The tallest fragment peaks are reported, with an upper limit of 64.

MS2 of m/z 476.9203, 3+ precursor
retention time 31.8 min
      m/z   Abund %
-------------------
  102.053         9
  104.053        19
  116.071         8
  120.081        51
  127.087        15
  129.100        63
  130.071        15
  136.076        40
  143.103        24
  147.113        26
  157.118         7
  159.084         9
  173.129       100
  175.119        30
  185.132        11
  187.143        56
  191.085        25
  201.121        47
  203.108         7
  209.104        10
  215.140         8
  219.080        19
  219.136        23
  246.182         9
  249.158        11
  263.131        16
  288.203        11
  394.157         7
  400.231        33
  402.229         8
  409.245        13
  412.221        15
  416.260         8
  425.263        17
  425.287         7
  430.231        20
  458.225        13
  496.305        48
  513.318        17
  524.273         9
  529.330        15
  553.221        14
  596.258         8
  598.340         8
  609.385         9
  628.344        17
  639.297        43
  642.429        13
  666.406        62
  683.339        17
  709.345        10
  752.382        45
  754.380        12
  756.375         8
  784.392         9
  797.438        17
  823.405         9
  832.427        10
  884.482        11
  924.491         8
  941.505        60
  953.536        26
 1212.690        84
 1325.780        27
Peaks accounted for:
  175.119 y1
  288.203 y2
  425.263 y3
  496.305 y4
  609.385 y5
  666.406 y6
  797.438 y7
  884.482 y8
  941.505 y9
  219.080 b2
  191.085 a2
  104.053 imm(M)
Putative peptide: MSGLVGSMGIAHLR
ID confidence: good, 85%
Other candidates: M(+15.99)AGLVGSMGIAHLR (speculative, 5%)
Molecular formula: C60H105N19O17S2 | Error: +0.9 ppm | Bonds covered: 10 of 13 | Neutral mass: 1427.739 Da | Order not shown by the fragments: M1-S2, G3-V5

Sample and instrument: The peptides come from proteins digested with trypsin.